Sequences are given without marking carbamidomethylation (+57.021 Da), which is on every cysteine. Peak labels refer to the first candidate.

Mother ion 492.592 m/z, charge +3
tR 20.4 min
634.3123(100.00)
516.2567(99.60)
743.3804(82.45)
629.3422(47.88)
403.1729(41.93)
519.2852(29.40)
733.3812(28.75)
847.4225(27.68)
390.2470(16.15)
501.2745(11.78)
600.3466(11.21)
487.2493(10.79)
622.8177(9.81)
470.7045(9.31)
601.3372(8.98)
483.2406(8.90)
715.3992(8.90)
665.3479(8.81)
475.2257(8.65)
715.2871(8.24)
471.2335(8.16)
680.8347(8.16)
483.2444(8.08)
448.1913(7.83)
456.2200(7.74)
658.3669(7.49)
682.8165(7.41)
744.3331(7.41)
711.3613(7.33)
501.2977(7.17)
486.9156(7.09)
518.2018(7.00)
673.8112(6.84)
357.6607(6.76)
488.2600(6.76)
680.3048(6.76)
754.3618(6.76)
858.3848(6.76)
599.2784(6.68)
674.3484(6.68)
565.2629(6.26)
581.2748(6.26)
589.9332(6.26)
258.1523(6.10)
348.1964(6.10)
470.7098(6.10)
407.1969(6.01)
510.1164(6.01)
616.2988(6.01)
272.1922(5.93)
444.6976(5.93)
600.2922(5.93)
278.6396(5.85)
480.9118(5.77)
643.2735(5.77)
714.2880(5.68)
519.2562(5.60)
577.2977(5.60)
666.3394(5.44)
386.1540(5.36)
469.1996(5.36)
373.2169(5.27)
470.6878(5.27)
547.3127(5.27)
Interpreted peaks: 390.2470 -> y3 +SKR | 519.2852 -> y4 +E | 634.3123 -> y5 +D | 733.3812 -> y6 +V | 847.4225 -> y7 +N | 403.1729 -> b3 +RMD | 516.2567 -> b4 +I | 629.3422 -> b5 +L | 743.3804 -> b6 +N | 373.2169 -> y3-NH3 | 501.2745 -> y4-H2O | 616.2988 -> y5-H2O | 488.2600 -> a4 | 486.9156 -> precursor-NH3(3+) | 487.2493 -> precursor-NH3(3+)+i
Likeliest peptide: RMDILNVDESKR, probability 99%
Modified residues: none | Molecular formula: C60H106N20O21S | Explained intensity: 60% | Bond coverage: 7 of 11 | Measured neutral mass: 1474.754 Da

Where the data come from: This sample is of Flavobacterium sp. F52 origin. Cultures harvested at mid-late growth, lysed by boiling in LDS buffer, single SDS-PAGE gel band excised, reduced/alkylated, trypsin digested; nanoLC-ESI-MS/MS on Orbitrap Fusion, 60 min gradient, 25 cm column; MaxQuant LFQ. The protease used was trypsin. Instrument used: Orbitrap Fusion.